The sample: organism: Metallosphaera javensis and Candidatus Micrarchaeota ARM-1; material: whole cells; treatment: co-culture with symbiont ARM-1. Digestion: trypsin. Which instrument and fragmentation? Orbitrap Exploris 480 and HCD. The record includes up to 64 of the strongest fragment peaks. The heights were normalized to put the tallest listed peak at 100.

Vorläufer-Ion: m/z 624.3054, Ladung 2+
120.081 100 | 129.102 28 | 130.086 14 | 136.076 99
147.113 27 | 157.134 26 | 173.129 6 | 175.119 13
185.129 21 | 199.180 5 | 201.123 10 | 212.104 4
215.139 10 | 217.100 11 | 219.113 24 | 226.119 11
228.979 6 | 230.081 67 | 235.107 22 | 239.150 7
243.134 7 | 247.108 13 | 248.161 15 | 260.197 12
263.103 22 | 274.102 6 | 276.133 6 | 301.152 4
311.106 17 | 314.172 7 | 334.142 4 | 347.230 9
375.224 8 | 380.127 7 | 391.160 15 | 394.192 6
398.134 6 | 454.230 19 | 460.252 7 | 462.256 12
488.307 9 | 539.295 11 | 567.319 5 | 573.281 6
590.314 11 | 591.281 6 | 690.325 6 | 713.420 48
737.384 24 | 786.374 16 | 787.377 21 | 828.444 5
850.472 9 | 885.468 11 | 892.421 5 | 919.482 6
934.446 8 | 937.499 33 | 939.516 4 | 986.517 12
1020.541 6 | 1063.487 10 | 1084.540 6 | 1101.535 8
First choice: YM[Oxidation]SLFQDVTK
P(correct): 0.99
Calculated mass: 1246.5904 Da
Share of listed intensity explained: 49%
Bond coverage: 9 of 9
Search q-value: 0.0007
Order not fixed by the main ion series: none
Marked peaks: 120.081 (immonium F), 129.102 (y1-H2O), 130.086 (y1-NH3), 136.076 (immonium Y), 147.113 (y1), 173.129 (int SL-CO), 201.123 (int SL), 247.108 (b2-CH4SO), 248.161 (y2), 276.133 (int FQ), 311.106 (b2), 334.142 (b3-CH4SO), 347.230 (y3), 380.127 (b3-H2O), 391.160 (int FQD), 398.134 (b3), 460.252 (y8-H2O++), 462.256 (y4), 590.314 (y5), 737.384 (y6), 850.472 (y7), 919.482 (y8-H2O), 937.499 (y8), 1020.541 (y9-CH4SO), 1084.540 (y9)